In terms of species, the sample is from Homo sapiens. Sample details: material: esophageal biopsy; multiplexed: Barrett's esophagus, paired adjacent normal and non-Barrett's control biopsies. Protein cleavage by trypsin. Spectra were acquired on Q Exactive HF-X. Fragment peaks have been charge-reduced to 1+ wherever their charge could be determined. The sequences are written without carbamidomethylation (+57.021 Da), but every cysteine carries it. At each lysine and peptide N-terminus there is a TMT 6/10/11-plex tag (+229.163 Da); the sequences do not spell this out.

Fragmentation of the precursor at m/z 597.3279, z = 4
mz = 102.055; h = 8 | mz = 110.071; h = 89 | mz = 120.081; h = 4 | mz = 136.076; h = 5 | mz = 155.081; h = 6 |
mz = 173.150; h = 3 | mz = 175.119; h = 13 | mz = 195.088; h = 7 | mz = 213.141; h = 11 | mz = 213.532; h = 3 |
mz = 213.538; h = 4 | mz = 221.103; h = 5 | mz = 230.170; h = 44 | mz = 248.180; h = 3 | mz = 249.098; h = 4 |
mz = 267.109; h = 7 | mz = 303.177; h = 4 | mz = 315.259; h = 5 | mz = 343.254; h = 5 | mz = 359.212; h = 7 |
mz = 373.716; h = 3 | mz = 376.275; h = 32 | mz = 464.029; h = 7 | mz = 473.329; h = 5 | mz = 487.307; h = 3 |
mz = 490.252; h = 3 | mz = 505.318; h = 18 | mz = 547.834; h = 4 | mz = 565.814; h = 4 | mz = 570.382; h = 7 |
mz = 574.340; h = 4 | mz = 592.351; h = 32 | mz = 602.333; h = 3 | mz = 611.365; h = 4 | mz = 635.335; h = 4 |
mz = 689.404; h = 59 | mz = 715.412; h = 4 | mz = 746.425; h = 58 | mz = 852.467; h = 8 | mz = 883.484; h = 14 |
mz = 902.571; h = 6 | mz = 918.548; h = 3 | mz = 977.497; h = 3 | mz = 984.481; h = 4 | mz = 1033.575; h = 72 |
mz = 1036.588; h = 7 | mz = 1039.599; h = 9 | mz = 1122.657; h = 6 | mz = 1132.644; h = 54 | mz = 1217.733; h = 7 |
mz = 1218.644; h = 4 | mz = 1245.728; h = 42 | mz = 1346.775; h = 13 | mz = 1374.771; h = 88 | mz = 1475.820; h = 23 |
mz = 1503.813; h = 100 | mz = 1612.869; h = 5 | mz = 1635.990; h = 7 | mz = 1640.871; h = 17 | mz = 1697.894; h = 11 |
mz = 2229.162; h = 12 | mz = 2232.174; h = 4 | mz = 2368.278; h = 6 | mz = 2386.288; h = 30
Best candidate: EMAKDVIEEHGPSEK (99%)
Elemental formula: C95[13C]12H175N22[15N]3O33S; Calculated monoisotopic mass: 2385.2818 Da; Precursor mass error: +0.3 ppm; Protein match: RNA-binding protein FXR1 (FXR1, P51114); Residues the ladder does not order: A3-K4
Fragment matches:
mz = 102.055; h = 8; assignment = E immonium | mz = 110.071; h = 89; assignment = H immonium | mz = 120.081; h = 4; assignment = ? | mz = 136.076; h = 5; assignment = ? | mz = 155.081; h = 6; assignment = internal GP |
mz = 173.150; h = 3; assignment = ? | mz = 175.119; h = 13; assignment = ? | mz = 195.088; h = 7; assignment = internal HG | mz = 213.141; h = 11; assignment = ? | mz = 213.532; h = 3; assignment = ? |
mz = 213.538; h = 4; assignment = ? | mz = 221.103; h = 5; assignment = ? | mz = 230.170; h = 44; assignment = cleaved tag | mz = 248.180; h = 3; assignment = ? | mz = 249.098; h = 4; assignment = internal EH-H2O |
mz = 267.109; h = 7; assignment = internal EH | mz = 303.177; h = 4; assignment = ? | mz = 315.259; h = 5; assignment = ? | mz = 343.254; h = 5; assignment = ? | mz = 359.212; h = 7; assignment = b1 |
mz = 373.716; h = 3; assignment = y5^2+ | mz = 376.275; h = 32; assignment = y1 | mz = 464.029; h = 7; assignment = ? | mz = 473.329; h = 5; assignment = ? | mz = 487.307; h = 3; assignment = y2-H2O |
mz = 490.252; h = 3; assignment = b2 | mz = 505.318; h = 18; assignment = y2 | mz = 547.834; h = 4; assignment = ? | mz = 565.814; h = 4; assignment = ? | mz = 570.382; h = 7; assignment = ? |
mz = 574.340; h = 4; assignment = y3-H2O | mz = 592.351; h = 32; assignment = y3 | mz = 602.333; h = 3; assignment = ? | mz = 611.365; h = 4; assignment = ? | mz = 635.335; h = 4; assignment = ? |
mz = 689.404; h = 59; assignment = y4 | mz = 715.412; h = 4; assignment = ? | mz = 746.425; h = 58; assignment = y5 | mz = 852.467; h = 8; assignment = ? | mz = 883.484; h = 14; assignment = y6 |
mz = 902.571; h = 6; assignment = ? | mz = 918.548; h = 3; assignment = b4 | mz = 977.497; h = 3; assignment = ? | mz = 984.481; h = 4; assignment = ? | mz = 1033.575; h = 72; assignment = b5 |
mz = 1036.588; h = 7; assignment = ? | mz = 1039.599; h = 9; assignment = ? | mz = 1122.657; h = 6; assignment = ? | mz = 1132.644; h = 54; assignment = b6 | mz = 1217.733; h = 7; assignment = a7 |
mz = 1218.644; h = 4; assignment = ? | mz = 1245.728; h = 42; assignment = b7 | mz = 1346.775; h = 13; assignment = a8 | mz = 1374.771; h = 88; assignment = b8 | mz = 1475.820; h = 23; assignment = a9 |
mz = 1503.813; h = 100; assignment = b9 | mz = 1612.869; h = 5; assignment = a10 | mz = 1635.990; h = 7; assignment = ? | mz = 1640.871; h = 17; assignment = b10 | mz = 1697.894; h = 11; assignment = b11 |
mz = 2229.162; h = 12; assignment = ? | mz = 2232.174; h = 4; assignment = ? | mz = 2368.278; h = 6; assignment = ? | mz = 2386.288; h = 30; assignment = prec